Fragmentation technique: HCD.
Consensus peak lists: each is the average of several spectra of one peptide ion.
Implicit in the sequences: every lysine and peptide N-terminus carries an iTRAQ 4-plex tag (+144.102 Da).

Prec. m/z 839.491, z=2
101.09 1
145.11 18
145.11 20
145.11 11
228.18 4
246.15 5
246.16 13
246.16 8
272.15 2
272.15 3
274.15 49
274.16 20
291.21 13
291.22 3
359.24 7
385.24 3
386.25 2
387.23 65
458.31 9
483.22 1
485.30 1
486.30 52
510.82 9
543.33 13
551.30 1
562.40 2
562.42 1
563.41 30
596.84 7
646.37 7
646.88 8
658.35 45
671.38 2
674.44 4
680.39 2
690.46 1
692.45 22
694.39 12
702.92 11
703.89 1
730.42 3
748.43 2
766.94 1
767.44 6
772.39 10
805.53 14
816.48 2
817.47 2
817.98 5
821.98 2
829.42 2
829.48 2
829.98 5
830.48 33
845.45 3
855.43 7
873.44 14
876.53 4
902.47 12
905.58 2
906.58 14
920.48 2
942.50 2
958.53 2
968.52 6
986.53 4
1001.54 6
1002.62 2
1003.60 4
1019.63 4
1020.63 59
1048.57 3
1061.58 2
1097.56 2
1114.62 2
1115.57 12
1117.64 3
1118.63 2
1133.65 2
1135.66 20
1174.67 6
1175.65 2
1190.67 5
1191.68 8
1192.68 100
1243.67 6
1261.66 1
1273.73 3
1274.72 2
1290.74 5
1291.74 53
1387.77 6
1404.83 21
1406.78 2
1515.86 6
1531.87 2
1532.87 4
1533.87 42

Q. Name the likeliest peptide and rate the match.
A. EIVGDNTIEKK
Probability correct: 99%

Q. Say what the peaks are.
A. y1 = 291.21, y2 = 563.41, y3 = 692.45, y4 = 805.53, y5 = 906.58, y6 = 1020.63, y6^2 = 510.82, y7 = 1135.66, y8 = 1192.68, y8^2 = 596.84, y9 = 1291.74, y9^2 = 646.37, y10 = 1404.83, y10^2 = 702.92, b1 = 274.15, b2 = 387.23, b3 = 486.30, b4 = 543.33, b5 = 658.35, b6 = 772.39, b7 = 873.44, b8 = 986.53, b9 = 1115.57, b10 = 1387.77, b10^2 = 694.39, y3-H2O = 674.44, y6-H2O = 1002.62, y6-NH3 = 1003.60, y7-H2O = 1117.64, y7-NH3 = 1118.63, y8-H2O = 1174.67, y8-NH3 = 1175.65, y9-H2O = 1273.73, y9-NH3 = 1274.72, b7-H2O = 855.43, b8-H2O = 968.52, b9-H2O = 1097.56, a1 = 246.16, a2 = 359.24, a3 = 458.31, a7 = 845.45, a8 = 958.53, prec-H2O^2 = 830.48, cleaved tag = 145.11, y9^2 13C = 646.88